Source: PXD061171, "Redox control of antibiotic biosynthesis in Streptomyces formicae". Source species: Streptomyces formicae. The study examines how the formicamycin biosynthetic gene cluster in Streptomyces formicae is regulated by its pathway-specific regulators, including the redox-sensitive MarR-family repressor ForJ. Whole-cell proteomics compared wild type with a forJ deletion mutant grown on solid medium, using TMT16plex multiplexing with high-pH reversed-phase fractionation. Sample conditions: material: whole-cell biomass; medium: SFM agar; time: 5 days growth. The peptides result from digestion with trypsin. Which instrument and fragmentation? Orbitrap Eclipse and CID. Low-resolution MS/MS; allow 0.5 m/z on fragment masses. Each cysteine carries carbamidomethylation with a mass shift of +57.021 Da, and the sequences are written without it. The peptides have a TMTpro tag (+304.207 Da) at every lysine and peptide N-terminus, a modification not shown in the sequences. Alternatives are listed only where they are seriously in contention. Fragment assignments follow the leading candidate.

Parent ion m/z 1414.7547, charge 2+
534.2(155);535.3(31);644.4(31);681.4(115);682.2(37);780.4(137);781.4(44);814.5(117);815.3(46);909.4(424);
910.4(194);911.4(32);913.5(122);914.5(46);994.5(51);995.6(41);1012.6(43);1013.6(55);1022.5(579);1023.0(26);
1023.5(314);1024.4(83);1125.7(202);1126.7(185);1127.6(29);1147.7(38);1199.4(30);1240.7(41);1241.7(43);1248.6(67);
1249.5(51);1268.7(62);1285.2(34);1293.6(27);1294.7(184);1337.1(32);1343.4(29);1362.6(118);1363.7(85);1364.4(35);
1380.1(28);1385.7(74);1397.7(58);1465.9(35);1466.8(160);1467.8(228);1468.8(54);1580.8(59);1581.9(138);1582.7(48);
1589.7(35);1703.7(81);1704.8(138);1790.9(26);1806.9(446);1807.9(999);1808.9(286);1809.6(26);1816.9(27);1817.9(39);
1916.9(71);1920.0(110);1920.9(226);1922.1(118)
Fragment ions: y5 (644.4), y7 (814.5), y8 (913.5), y9 (1012.6), y10 (1125.7), y11 (1240.7), y13 (1466.8), y14 (1580.8), y16 (1806.9), y17 (1920.0), b2 (534.2), b3 (681.4), b4 (780.4), b5 (909.4), b6 (1022.5), b8 (1248.6), b9 (1362.6), b12 (1703.7), b13 (1816.9), b2 M+1 (535.3), b3 M+1 (682.2), b4 M+1 (781.4), b5 M+1 (910.4), y8 M+1 (914.5), b8 M+1 (1249.5), b9 M+1 (1363.7)
Peptide call: NDFVELPENPEDLVVGLVEQLR
Match probability: 99%
Modifications: only the fixed ones; Formula: C120[13C]7H203N29[15N]2O41; Calculated monoisotopic mass: 2827.4928 Da; Error: +0.7 ppm; Share of listed intensity explained: 47%; Bonds covered: 13 of 21; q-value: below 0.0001; Taxon: Streptomyces formicae; Neutral mass: 2827.495 Da; Order not shown by the fragments: N1-D2, P7-E8, P10-E11, G16-L17, V18-R22